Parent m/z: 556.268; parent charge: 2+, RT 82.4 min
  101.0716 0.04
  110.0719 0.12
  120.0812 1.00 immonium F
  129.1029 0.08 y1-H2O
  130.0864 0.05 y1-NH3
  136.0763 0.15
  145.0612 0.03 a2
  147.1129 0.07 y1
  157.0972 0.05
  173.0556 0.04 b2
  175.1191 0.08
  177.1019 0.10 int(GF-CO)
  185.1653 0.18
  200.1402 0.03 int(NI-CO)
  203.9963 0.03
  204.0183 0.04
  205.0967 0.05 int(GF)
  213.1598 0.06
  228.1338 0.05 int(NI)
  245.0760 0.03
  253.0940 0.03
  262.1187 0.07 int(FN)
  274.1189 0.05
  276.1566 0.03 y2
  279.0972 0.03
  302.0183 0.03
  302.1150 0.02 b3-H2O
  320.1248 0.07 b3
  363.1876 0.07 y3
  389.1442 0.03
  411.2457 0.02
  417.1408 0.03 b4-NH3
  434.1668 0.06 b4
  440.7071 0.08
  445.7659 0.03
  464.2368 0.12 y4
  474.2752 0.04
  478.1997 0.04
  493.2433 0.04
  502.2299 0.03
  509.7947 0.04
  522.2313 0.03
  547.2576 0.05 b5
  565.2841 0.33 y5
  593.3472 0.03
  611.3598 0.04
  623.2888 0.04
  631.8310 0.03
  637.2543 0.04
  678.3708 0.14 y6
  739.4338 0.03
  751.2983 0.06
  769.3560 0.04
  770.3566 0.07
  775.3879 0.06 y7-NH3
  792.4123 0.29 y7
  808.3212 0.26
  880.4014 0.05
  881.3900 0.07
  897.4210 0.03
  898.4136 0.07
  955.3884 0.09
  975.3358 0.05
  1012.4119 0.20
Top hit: DGFNITTSEK
Confidence: 99%
Alternatives: none close
Modified residues: none
Molecular formula: C47H74N12O19
Calculated mass: 1110.5193 Da
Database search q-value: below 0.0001
Source protein: Titin (TTN, Q8WZ42)
Residues: 6949-6958
Protein's organism: Homo sapiens
Neutral mass: 1110.521 Da

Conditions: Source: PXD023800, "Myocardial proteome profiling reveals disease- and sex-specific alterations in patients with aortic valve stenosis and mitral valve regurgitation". The material is from Homo sapiens. Sample details: run type: pooled QC; method: Q Exactive HF-X, label-free data-dependent acquisition, unfractionated. The enzyme used for digestion was trypsin. The data were collected using HCD fragmentation.